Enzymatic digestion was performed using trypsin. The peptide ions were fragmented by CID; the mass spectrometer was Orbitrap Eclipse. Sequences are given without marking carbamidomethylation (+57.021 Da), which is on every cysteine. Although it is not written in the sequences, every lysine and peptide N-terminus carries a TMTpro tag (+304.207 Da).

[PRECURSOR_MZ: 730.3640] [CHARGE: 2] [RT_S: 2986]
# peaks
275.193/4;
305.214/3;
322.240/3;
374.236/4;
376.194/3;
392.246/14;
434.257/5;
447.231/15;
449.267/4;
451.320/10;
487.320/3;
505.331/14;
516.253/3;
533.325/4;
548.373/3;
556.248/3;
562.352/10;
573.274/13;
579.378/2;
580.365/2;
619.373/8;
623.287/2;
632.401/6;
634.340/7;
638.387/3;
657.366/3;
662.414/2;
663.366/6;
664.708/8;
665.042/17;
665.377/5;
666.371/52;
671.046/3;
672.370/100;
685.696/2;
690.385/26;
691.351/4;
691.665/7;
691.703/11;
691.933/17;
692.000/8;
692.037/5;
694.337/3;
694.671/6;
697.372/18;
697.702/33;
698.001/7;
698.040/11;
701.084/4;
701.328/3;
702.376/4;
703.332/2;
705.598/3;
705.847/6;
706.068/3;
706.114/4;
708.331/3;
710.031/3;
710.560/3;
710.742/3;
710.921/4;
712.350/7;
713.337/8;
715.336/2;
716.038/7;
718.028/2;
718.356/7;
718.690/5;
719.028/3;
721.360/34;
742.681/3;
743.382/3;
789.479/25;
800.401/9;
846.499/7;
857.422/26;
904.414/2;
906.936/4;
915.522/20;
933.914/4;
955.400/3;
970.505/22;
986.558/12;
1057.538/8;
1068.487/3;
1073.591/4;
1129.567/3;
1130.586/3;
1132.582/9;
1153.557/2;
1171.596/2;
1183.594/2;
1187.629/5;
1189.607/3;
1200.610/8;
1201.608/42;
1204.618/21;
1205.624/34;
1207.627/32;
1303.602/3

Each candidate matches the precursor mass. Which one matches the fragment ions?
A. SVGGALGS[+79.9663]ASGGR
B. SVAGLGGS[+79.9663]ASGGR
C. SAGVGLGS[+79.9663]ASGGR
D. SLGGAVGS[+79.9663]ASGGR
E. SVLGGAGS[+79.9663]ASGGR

Option D.

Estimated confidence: 99%
Annotated peaks:
376.19 y4
447.23 y5
955.40 y11
1068.49 y12
392.25 b1
505.33 b2
562.35 b3
619.37 b4
789.48 b6
846.50 b7
516.25 y6-H3PO4
573.27 y7-H3PO4
743.38 y9-H3PO4
800.40 y10-H3PO4
857.42 y11-H3PO4
970.51 y12-H3PO4
487.32 b2-H2O
915.52 b8-H3PO4
986.56 b9-H3PO4
1073.59 b10-H3PO4
1153.56 b10-H2O
1187.63 b12-H3PO4
721.36 parent-H2O(2+)
305.21 whole tag